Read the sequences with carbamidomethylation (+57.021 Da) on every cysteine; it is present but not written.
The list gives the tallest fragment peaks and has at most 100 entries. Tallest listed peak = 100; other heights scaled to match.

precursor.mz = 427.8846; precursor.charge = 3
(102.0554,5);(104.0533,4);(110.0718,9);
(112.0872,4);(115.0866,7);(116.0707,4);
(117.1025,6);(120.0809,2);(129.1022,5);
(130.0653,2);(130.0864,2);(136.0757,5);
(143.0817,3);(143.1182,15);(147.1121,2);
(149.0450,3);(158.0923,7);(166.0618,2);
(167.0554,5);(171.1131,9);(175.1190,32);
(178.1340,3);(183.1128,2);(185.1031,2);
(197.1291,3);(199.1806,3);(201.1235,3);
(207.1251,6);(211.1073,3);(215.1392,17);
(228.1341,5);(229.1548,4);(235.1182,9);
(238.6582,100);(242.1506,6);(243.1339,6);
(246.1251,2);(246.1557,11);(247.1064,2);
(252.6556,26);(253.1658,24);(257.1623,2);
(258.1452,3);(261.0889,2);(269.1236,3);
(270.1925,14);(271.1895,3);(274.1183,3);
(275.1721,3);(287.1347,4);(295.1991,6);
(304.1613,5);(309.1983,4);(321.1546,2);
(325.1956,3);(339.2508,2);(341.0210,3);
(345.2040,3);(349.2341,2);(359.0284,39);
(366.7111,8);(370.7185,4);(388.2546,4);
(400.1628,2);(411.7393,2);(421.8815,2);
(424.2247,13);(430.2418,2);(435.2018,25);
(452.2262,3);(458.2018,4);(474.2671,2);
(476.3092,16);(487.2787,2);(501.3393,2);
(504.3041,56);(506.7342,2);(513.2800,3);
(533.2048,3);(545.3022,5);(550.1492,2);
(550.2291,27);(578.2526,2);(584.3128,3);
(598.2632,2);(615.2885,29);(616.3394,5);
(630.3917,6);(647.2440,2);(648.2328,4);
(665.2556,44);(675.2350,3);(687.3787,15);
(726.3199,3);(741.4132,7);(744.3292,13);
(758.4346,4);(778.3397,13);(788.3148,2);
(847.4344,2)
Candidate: LRPHLDDMER
Certainty: very strong
Mods: none
Molecular formula: C53H88N18O17S
Precursor error: +1.9 ppm
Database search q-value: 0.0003
Protein match: Dynein gamma chain, flagellar outer arm (ODA2, Q39575)
Residues: 723-732
Cleavage: one end was not made by the enzyme
Order not shown by the fragments: L1-R2
Annotated peaks: y1 = 175.1190, y2 = 304.1613, y3 = 435.2018, y4 = 550.2291, y5 = 665.2556, y6 = 778.3397, y7^2 = 458.2018, y8^2 = 506.7342, b2 = 270.1925, b4 = 504.3041, b4^2 = 252.6556, b5^2 = 309.1983, b6^2 = 366.7111, b7 = 847.4344, b7^2 = 424.2247, y1-NH3 = 158.0923, y2-NH3 = 287.1347, y4-NH3 = 533.2048, y5-H2O = 647.2440, y5-NH3 = 648.2328, b2-NH3 = 253.1658, b3-H2O = 349.2341, b4-NH3 = 487.2787, a3 = 339.2508, a4 = 476.3092, precursor-H2O^3 = 421.8815, internal PH-CO = 207.1251, internal PH = 235.1182, internal ME = 261.0889, internal PHLDD = 578.2526, immonium E = 102.0554, immonium M = 104.0533, immonium H = 110.0718, immonium R-NH3 = 112.0872

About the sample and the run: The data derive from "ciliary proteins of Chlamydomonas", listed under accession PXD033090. Taxon: Chlamydomonas reinhardtii. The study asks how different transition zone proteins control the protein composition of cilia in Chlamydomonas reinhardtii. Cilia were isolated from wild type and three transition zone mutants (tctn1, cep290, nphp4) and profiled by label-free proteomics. The sample: strain: 21gr (CC-1690, mt+); genotype: wild type; material: cilia. The peptides come from proteins digested with trypsin. Run on Q Exactive HF, fragmented with HCD.